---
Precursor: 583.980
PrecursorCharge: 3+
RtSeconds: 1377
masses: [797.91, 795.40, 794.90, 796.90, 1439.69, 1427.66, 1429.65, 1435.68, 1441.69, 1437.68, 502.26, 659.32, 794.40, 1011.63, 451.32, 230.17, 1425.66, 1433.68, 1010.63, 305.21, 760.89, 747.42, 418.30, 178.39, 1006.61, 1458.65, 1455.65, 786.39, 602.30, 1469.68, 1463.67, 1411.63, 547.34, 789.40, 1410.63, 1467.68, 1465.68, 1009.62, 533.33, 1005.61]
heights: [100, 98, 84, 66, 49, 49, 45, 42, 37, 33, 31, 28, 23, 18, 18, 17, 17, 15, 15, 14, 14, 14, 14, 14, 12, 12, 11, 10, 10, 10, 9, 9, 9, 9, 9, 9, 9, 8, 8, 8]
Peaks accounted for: no assignments
Sequence: not identified
Precursor neutral mass: 1748.918 Da

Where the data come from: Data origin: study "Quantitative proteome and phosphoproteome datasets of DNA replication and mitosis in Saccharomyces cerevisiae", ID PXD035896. The sample originates from Saccharomyces cerevisiae. Sample details: strain: W303; material: cells; genotype: wild type; medium: YEPD (yeast extract, peptone, glucose); method: TMT isobaric labelling. Digestion was done with trypsin. The spectra were recorded with HCD fragmentation.